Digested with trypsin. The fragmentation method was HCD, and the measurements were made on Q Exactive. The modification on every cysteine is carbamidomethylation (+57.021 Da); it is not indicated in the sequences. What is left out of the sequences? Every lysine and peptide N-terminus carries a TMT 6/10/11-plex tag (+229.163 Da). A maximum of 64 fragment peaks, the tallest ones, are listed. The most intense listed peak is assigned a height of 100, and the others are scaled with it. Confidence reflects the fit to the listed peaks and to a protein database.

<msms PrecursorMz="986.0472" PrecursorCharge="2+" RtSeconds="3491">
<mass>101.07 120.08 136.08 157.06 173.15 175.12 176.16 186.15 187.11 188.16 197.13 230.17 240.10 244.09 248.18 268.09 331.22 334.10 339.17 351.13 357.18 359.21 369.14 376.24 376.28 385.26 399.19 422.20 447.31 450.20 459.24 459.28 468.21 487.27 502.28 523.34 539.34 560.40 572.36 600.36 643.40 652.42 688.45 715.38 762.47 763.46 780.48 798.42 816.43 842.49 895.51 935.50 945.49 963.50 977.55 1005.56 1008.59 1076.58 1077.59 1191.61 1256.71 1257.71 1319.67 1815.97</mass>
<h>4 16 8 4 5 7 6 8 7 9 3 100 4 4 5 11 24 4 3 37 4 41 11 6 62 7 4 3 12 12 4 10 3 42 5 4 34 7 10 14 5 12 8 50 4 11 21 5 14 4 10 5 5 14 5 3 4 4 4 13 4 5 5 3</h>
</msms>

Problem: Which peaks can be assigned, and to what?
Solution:
ion	m/z
y1 +K	376.28
y2 +Y	539.34
y3 +L	652.42
y4 +Q	780.48
y5 +D	895.51
y6 +I	1008.59
y8 +TF	1256.71
b1 +E	359.21
b2 +Q	487.27
b3 +L	600.36
b4 +D	715.38
b5 +T	816.43
b6 +F	963.50
b7 +I	1076.58
b8 +D	1191.61
b9 +Q	1319.67
y4-H2O	762.47
y4-NH3	763.46
b5-H2O	798.42
b6-H2O	945.49
a1	331.22
a2	459.28
a3	572.36
a6	935.50
internal DQ	244.09
internal QLD	357.18
imm(Q)	101.07
imm(F)	120.08
imm(Y)	136.08
intact tag	230.17
b7+i	1077.59
y8+i	1257.71

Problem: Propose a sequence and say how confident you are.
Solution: EQLDTFIDQLYK
Confidence in the match: 99%

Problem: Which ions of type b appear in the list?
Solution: b1, b2, b3, b4, b5, b6, b7, b8 and b9.